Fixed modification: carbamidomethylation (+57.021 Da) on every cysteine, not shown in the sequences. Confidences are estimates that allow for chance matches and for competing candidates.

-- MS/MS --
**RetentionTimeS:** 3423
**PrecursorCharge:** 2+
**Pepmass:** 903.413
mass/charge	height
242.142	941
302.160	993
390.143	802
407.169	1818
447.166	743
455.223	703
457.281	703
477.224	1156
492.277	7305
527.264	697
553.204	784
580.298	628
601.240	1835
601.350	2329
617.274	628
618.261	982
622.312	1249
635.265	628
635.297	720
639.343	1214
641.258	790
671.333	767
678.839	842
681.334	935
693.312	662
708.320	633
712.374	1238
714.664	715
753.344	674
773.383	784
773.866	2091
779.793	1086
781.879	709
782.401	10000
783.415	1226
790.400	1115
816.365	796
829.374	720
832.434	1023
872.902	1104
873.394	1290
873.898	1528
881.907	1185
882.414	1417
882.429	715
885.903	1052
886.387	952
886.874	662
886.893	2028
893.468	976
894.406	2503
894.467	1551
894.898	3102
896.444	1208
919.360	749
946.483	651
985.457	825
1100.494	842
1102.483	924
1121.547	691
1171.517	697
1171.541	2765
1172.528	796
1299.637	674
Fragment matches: y4 492.28, y5 +F 639.34, y8 +MNT 985.46, y9 +D 1100.49, y10 +A 1171.54, y13(2+) +FGK[+43.0058] 773.87, b3 +QMF 407.17, b5 +GK[+43.0058] 635.30, y5-NH3 622.31, b3-NH3 390.14, b4-NH3 447.17, b5-H2O 617.27, b5-NH3 618.26, prec-H2O(2+) 894.41, prec-NH3(2+) 894.90
Possible peptides:
1. QMFGK[+43.0058]ADMNTFPTFK (tentative)
Precursor neutral mass: 1804.811 Da

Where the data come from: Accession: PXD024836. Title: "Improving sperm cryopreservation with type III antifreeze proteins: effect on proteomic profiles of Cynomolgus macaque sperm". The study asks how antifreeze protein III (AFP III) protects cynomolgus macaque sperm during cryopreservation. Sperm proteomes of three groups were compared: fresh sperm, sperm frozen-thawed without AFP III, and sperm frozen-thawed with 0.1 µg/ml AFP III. The sample: organism: Macaca fascicularis; material: sperm. Proteolytic enzyme: trypsin. Which instrument? timsTOF Pro.